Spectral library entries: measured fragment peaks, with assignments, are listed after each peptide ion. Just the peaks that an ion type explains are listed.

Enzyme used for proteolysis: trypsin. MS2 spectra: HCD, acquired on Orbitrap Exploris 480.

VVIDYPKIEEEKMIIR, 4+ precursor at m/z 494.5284
136.076 85 [Y immonium]
171.149 95 [a2]
175.119 26 [y1]
199.144 26 [b2]
462.600 14 [y11³⁺]
516.954 23 [y12³⁺]
517.285 28 [y12³⁺ isotope]
592.990 53 [y14³⁺]
693.396 100 [y11²⁺]
774.925 37 [y12²⁺]
832.441 74 [y13²⁺]
1047.544 20 [y8]
1160.638 15 [y9]
Confidence in the match: 99%

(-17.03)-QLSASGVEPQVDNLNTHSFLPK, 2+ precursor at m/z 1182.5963
129.102 11 [y1-H2O]
226.119 11 [int(PQ)]
244.165 83 [y2]
312.156 8 [b3]
325.186 8 [int(PQV)]
357.250 10 [y3]
365.181 18 [b4-H2O]
373.171 16 [int(SGVE)]
383.193 44 [b4]
440.213 12 [int(PQVD)]
452.214 14 [b5-H2O]
470.225 27 [b5]
504.320 8 [y4]
509.235 54 [b6-H2O]
527.245 38 [b6]
591.353 13 [y5]
598.322 19 [a7]
626.312 44 [b7]
728.411 11 [y6]
737.351 7 [b8-H2O]
755.356 18 [b8]
796.918 10 [y14-NH3²⁺]
805.418 84 [y14²⁺]
829.458 10 [y7]
860.933 14 [y15-H2O²⁺]
861.436 16 [y15-NH3²⁺]
869.945 18 [y15²⁺]
943.491 14 [y8]
991.505 8 [y18²⁺]
992.011 11 [y18²⁺ isotope]
1170.634 17 [y10]
1173.601 10 [precursor-H2O²⁺]
1174.094 24 [precursor-NH3²⁺]
1285.656 31 [y11]
1384.728 14 [y12]
1592.810 9 [y14-NH3]
1609.839 100 [y14]
1721.868 7 [y15-NH3]
1738.887 28 [y15]
2122.049 10 [y20-H2O]
Confidence in the match: 99%

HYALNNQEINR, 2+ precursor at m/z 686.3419
110.071 82 [H immonium]
136.076 5 [Y immonium]
175.119 8 [y1]
207.113 2 [int(YA-CO)]
228.135 1 [int(LN)]
235.107 3 [int(YA)]
272.136 2 [y2-NH3]
273.135 51 [a2]
289.161 4 [y2]
301.129 65 [b2]
354.156 16 [b3-H2O]
372.166 12 [b3]
402.245 4 [y3]
457.254 2 [a4]
485.250 7 [b4]
531.288 4 [y4]
599.292 4 [b5]
617.813 3 [y10²⁺]
659.349 4 [y5]
677.337 13 [precursor-H2O²⁺]
677.832 19 [precursor-NH3²⁺]
756.367 2 [y6-NH3]
773.390 9 [y6]
870.407 3 [y7-NH3]
887.433 23 [y7]
970.435 3 [b8]
983.490 2 [y8-NH3]
1000.517 28 [y8]
1054.530 6 [y9-NH3]
1071.554 100 [y9]
1083.520 2 [b9]
1217.583 3 [y10-NH3]
1234.619 47 [y10]
Confidence in the match: 99%

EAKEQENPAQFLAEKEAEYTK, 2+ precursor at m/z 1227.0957
129.102 18 [y1-H2O]
248.161 4 [y2]
329.182 3 [b3]
411.224 15 [y3]
440.214 7 [b4-H2O]
458.225 10 [b4]
540.266 9 [y4]
568.271 3 [b5-H2O]
586.283 7 [b5]
611.304 14 [y5]
697.316 5 [b6-H2O]
715.327 13 [b6]
740.345 12 [y6]
811.359 7 [b7-H2O]
812.346 8 [b7-NH3]
829.368 22 [b7]
868.440 14 [y7]
979.453 3 [b9-H2O]
989.976 4 [y17-NH3²⁺]
1021.987 5 [b18²⁺]
1063.011 8 [y18²⁺]
1068.520 18 [y9]
1103.524 8 [b19²⁺]
1107.499 3 [b10-H2O]
1125.519 9 [b10]
1127.057 14 [y19²⁺]
1145.037 4 [b20-H2O²⁺]
1154.047 12 [b20²⁺]
1162.580 9 [y20²⁺]
1181.604 12 [y10]
1218.100 100 [precursor-H2O²⁺]
1272.585 5 [b11]
1328.671 17 [y11]
1368.652 3 [b12-NH3]
1385.673 9 [b12]
1456.720 12 [b13]
1527.762 4 [y13]
1585.747 7 [b14]
1624.825 38 [y14]
1713.858 4 [b15]
1738.870 15 [y15]
1842.879 4 [b16]
1867.902 6 [y16]
1995.951 3 [y17]
2042.977 4 [b18]
Confidence in the match: 99%